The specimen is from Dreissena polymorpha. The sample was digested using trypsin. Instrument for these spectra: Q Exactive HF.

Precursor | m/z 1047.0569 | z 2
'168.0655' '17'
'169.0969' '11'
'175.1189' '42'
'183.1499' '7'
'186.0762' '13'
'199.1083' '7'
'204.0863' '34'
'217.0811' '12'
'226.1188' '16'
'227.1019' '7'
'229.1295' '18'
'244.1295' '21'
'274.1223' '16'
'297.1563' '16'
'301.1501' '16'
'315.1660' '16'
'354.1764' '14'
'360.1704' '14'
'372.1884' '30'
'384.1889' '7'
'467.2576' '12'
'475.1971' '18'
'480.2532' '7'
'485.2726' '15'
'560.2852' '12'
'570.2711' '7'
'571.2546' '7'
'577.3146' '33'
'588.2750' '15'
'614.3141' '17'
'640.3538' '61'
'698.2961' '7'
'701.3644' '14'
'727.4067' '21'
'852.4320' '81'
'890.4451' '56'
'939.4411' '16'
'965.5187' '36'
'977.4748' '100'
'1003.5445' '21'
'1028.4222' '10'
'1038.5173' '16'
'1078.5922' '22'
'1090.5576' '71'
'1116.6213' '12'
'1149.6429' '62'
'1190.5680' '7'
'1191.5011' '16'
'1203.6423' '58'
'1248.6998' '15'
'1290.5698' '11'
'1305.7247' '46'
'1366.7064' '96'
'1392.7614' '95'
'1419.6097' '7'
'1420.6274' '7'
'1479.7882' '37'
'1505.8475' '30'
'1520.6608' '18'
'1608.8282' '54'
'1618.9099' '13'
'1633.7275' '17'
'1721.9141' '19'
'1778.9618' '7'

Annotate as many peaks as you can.
175.1189 → y1
640.3538 → y6
852.4320 → y8
965.5187 → y9
1078.5922 → y10
1149.6429 → y11
1248.6998 → y12
1305.7247 → y13
1392.7614 → y14
1505.8475 → y15
1618.9099 → y16
1778.9618 → y17
315.1660 → b3
475.1971 → b4
588.2750 → b5
701.3644 → b6
297.1563 → b3-H2O
570.2711 → b5-H2O
571.2546 → b5-NH3
560.2852 → a5
226.1188 → internal-SGV-H2O
244.1295 → internal-SGV

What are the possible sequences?
NSLC[Carbamidomethyl]LISGVALLPDGGTIHR, very likely

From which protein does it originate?
Caspase-8 (DPMN_182807, A0A9D4DGD4), residues 477 to 496.

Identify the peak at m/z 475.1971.
For m/z 475.1971, the assignment is b4: the first 4 residues (NSLC), charge 1+.